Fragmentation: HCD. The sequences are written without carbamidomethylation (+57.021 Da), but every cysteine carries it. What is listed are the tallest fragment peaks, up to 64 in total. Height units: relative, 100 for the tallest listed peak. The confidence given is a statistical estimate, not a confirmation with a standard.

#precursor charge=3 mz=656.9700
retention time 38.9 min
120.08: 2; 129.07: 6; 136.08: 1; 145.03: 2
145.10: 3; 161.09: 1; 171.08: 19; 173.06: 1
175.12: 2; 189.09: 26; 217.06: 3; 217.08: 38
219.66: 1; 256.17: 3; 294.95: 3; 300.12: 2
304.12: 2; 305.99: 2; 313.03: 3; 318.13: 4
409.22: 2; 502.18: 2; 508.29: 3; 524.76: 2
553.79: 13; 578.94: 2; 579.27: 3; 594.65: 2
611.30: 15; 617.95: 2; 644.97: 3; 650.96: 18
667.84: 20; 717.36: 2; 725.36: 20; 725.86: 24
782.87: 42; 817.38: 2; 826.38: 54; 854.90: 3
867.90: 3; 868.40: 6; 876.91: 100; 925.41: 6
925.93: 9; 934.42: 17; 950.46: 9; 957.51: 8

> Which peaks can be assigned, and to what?
175.12: y1 | 409.22: y3 | 508.29: y4 | 950.46: y8 | 553.79: y9²⁺ | 611.30: y10²⁺ | 667.84: y11²⁺ | 725.36: y12²⁺ | 782.87: y13²⁺ | 826.38: y14²⁺ | 876.91: y15²⁺ | 934.42: y16²⁺ | 217.08: b2 | 318.13: b3 | 817.38: y14-H2O²⁺ | 867.90: y15-H2O²⁺ | 868.40: y15-NH3²⁺ | 300.12: b3-H2O | 502.18: b5-H2O | 189.09: a2 | 650.96: precursor-H2O³⁺ | 120.08: imm. F | 725.86: y12²⁺+i

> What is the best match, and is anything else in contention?
TDTSDDLDRPSEEVFSR 99%